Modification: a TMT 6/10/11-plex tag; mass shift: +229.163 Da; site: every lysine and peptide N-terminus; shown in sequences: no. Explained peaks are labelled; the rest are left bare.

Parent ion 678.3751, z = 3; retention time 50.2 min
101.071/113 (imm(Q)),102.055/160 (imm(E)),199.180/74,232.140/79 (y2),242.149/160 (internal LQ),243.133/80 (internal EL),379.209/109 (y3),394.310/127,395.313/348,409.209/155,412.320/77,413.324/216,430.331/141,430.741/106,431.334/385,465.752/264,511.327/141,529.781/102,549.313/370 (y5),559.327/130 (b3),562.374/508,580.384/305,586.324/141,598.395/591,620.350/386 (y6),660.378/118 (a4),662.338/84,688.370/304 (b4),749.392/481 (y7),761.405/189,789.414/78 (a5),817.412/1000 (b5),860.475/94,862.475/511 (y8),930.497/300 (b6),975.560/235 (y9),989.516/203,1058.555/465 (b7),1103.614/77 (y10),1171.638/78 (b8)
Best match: DLTEELQILEAGLFGR, probability 0.90
Matched intensity: 55%; Backbone bonds with an ion: 11 of 15; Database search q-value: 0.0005; Stretches of unproven order: D1-T3, G12-L13, G15-R16

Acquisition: The protease here was trypsin. The method of fragmentation was HCD.